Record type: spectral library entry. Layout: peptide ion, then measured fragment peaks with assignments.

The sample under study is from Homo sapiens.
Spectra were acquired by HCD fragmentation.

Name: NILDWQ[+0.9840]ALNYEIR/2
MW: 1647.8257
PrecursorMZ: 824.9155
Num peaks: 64
120.081 318
129.102 273
136.075 223 imm(Y)
141.102 96
143.117 33
147.112 68
155.081 108
155.117 110
157.133 31
159.091 181 imm(W)
171.113 77
172.071 83
173.128 38
175.118 291 y_1
183.112 143
183.149 31
185.165 33
187.143 33
189.086 32
197.128 62
199.107 32
199.180 83
200.103 62
200.139 999 a_2
201.123 155 int LD-CO
210.024 119
211.144 31
212.102 80
215.138 75 int EI-CO
226.118 36
228.134 553 b_2
229.118 72 int LD
233.164 64
240.096 64
242.149 64
243.132 39 int EI
276.165 142
283.140 33
288.202 157 y_2
341.219 119 b_3
456.244 79 b_4
540.244 74
580.306 72 y_4
633.280 35
694.350 196 y_5
807.435 283 y_6
826.908 38
878.469 477 y_7
903.459 34
904.455 85
931.963 31
992.517 80
1007.508 410 y_8
1009.530 32
1013.493 33
1014.480 37
1015.505 39
1031.508 88
1032.522 103
1078.567 34
1145.592 72
1193.591 484 y_9
1308.617 516 y_10
1421.700 455 y_11
Estimated confidence: firm, 99%

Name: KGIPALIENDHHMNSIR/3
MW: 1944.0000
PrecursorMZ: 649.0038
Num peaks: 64
101.071 242
104.053 124 imm(M)
110.072 594 imm(H)
115.087 123
120.081 211
129.102 999
130.086 171
136.076 522
141.102 194 b_3-H2O^2
143.082 107
143.118 164
147.113 285
169.097 379 b_2-NH3
175.119 428 y_1
185.092 166
186.123 161 b_2
197.165 143
199.180 121
203.121 133
210.026 112
213.087 175
219.113 118
226.118 116
267.117 168
271.213 140 a_3
281.197 160 b_3-H2O
282.180 398 b_3-NH3
284.123 151
295.110 243
299.207 303 b_3
346.209 140
355.162 143
366.147 133
395.274 206
425.286 114
443.300 188
447.723 131 y_7^2
449.186 126
461.308 304
462.319 116
463.308 112
479.319 285
481.326 148
482.248 120
489.278 125 y_4
535.265 128
564.337 242
576.344 140
594.352 379
612.361 535
620.357 332
630.369 680
683.321 118 y_11^2
739.865 162 y_12^2
757.373 222 y_6
767.447 149
802.957 156
815.398 142 y_14-NH3^2
823.907 511 y_14^2
858.472 114
894.432 218 y_7
1054.455 131
1123.498 146 y_9
1252.555 162 y_10
Estimated confidence: firm, 99%

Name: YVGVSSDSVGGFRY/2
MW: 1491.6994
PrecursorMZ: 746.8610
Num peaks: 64
101.071 67
102.055 52
110.072 133
120.081 247 imm(F)
129.102 400 int VG-CO
130.086 73
133.043 39
136.076 947 imm(Y)
141.102 60
143.118 49
147.113 132
155.081 39
157.097 79 int VG
159.091 108
169.097 77 int VS-H2O
171.113 110
173.128 47
175.119 185
183.149 97
187.107 39 int VS
197.128 40
199.108 167
201.123 85
211.144 66
215.139 41
226.118 55 int GVS-H2O
235.144 999 a_2
244.129 57 int GVS
252.134 42
263.139 446 b_2
270.145 102
320.160 437 b_3
326.171 66
330.170 53
358.172 43
391.235 113
511.171 55
542.271 40 y_4
565.254 43
599.293 210 y_5
612.299 69
698.359 77 y_6
712.323 110
737.869 47
785.394 330 y_7
811.390 38
881.433 47
898.426 101
900.419 136 y_8
908.574 52
911.416 52
981.598 55
987.452 230 y_9
1013.454 133
1056.475 47 y_10-H2O
1067.514 57
1074.485 776 y_10
1126.533 64
1173.554 87 y_11
1212.575 46 y_12-H2O
1223.591 253
1230.575 824 y_12
1294.631 83
1329.652 49 y_13
Estimated confidence: good, 90%

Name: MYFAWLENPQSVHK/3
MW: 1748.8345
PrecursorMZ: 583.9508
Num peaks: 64
102.055 72 imm(E)
104.053 393 imm(M)
110.072 230 imm(H)
120.081 872 imm(F)
129.102 218 y_1-H2O
130.086 196 y_1-NH3
136.075 456 imm(Y)
147.113 223 y_1
148.076 64
156.076 165
159.091 619 imm(W)
171.150 49
187.087 71
191.118 66 int FA-CO
201.123 53
219.112 153 int FA
222.095 349
226.119 75 int PQ
230.127 53 int AW-CO
244.165 52
258.124 225 int AW
260.197 51
266.160 159 y_2-H2O
267.116 999 a_2
269.112 72
272.175 190 int WL-CO
283.144 86 int YF-CO
284.171 252 y_2
295.111 397 b_2
300.170 66 int WL
311.140 72 int YF
328.365 51
348.195 208 y_6^2
382.179 76
405.194 172 int FAW
409.218 54
442.177 84 b_3
470.274 132 y_4
490.280 47
499.560 54
499.644 57
500.254 53
526.283 46 y_9^2
549.284 46
595.296 58
653.368 247
666.368 52
695.384 559 y_6
792.406 73 y_7-NH3
809.422 244 y_7
868.096 47
921.443 152 y_8-NH3
938.472 281 y_8
939.463 227
940.479 63
963.482 45
971.504 51
978.952 91
979.224 79
1051.547 324 y_9
1237.608 82 y_10
1288.163 56
1530.029 63
1797.825 57
Estimated confidence: firm, 99%